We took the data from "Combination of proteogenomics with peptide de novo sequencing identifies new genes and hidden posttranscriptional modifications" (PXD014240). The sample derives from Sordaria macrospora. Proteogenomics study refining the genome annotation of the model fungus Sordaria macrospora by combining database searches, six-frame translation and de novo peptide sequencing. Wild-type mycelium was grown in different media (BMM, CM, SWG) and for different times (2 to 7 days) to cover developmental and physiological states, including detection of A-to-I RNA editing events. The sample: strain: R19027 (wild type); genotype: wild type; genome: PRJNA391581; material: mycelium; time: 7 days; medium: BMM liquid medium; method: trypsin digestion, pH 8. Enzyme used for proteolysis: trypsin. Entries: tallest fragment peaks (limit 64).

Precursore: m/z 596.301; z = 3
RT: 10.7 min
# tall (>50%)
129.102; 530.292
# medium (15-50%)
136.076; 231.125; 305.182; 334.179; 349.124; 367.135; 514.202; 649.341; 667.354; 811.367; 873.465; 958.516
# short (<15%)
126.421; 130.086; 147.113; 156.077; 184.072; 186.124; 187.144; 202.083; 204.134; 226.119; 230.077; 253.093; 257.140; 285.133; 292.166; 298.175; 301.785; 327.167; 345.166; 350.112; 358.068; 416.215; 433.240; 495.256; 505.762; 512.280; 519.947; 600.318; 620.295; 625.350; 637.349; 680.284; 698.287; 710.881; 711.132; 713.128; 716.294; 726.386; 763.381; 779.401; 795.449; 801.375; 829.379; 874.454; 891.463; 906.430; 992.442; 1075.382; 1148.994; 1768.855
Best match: NDHFTTLYKHPQTGK - 0.99
Intensity explained: 81% | Bonds covered: 12 of 14 | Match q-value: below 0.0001 | Neutral mass: 1785.881 Da | Order not shown by the fragments: N1-D2
Assignments:
  129.102 y(1)-H2O
  130.086 y(1)-NH3
  136.076 imm. Y
  147.113 y(1)
  184.072 b(3)++
  186.124 y(2)-H2O
  202.083 a(2)
  204.134 y(2)
  226.119 int PQ
  230.077 b(2)
  253.093 int DH
  257.140 y(5)-NH3++
  285.133 int HF
  292.166 int YK
  305.182 y(3)
  327.167 int PQT
  334.179 y(6)++
  349.124 b(3)-H2O
  350.112 b(3)-NH3
  367.135 b(3)
  416.215 y(4)-NH3
  433.240 y(4)
  512.280 y(5)-H2O
  514.202 b(4)
  519.947 y(13)+++
  530.292 y(5)
  620.295 b(10)-H2O++
  637.349 y(11)++
  649.341 y(6)-H2O
  667.354 y(6)
  698.287 b(6)-H2O
  710.881 y(12)++
  716.294 b(6)
  779.401 y(13)++
  795.449 y(7)
  811.367 b(7)-H2O
  829.379 b(7)
  958.516 y(8)
  992.442 b(8)